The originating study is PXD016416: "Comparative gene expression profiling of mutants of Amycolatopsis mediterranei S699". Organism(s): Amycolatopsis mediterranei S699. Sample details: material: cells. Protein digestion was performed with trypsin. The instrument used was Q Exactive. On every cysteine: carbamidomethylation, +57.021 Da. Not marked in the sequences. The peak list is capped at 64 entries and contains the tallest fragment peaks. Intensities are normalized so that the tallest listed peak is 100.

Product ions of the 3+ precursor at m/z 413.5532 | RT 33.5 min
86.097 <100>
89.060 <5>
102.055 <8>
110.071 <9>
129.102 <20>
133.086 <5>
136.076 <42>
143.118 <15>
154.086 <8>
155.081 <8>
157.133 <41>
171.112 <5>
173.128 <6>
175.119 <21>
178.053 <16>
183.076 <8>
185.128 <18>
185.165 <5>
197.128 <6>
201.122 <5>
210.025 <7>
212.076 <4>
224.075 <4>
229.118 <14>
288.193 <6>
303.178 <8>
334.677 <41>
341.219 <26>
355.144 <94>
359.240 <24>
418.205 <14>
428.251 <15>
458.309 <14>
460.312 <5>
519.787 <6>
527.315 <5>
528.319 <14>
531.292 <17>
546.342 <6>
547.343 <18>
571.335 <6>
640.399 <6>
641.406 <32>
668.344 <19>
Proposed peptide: EAGLTVHLDGAR
Confidence in the match: 99%
Modified residues: none
Matched intensity: 33%
Cleavages seen: 6 of 11
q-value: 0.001
Protein: Threonine aldolase (RAM_46545, A0A9R0UE97)
Species: Amycolatopsis mediterranei
Order not fixed by the main ion series: E1-A2, G3-V6, G10-A11
Peak labels: Imm-L/I (86.097), a1 (102.055), Imm-H (110.071), y1 (175.119), b2-H2O (183.076), y3 (303.178), y6^2 (334.677), y4 (418.205), y10^2 (519.787), y5 (531.292), y6 (668.344)